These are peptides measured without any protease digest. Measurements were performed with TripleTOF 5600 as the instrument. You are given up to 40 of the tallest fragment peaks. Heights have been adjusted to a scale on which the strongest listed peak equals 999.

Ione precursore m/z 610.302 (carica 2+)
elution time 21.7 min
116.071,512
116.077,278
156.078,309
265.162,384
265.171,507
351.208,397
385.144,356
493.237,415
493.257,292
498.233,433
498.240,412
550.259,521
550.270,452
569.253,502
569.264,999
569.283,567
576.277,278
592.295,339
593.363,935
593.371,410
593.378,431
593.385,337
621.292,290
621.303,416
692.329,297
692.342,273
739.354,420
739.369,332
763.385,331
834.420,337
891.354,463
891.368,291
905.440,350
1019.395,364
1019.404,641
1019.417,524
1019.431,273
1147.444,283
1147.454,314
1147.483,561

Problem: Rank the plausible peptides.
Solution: (pyro)-QPGLNGAAAAAAGAP
How sure: 0.90

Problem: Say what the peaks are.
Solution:
- b6, 550.26
- y1, 116.07
- b7, 621.30
- b5, 493.24
- b11, 905.44
- b10, 834.42
- b9, 763.39
- b8, 692.34

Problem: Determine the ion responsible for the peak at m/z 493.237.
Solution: You are looking at b5 at m/z 493.237, which corresponds to the first 5 residues (QPGLN), charge 1+.

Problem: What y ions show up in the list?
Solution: y1.

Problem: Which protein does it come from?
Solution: EF-hand domain-containing protein D2 (EFHD2, Q96C19), residues 27 to 41.

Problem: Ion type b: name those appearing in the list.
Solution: b5, b6, b7, b8, b9, b10 and b11.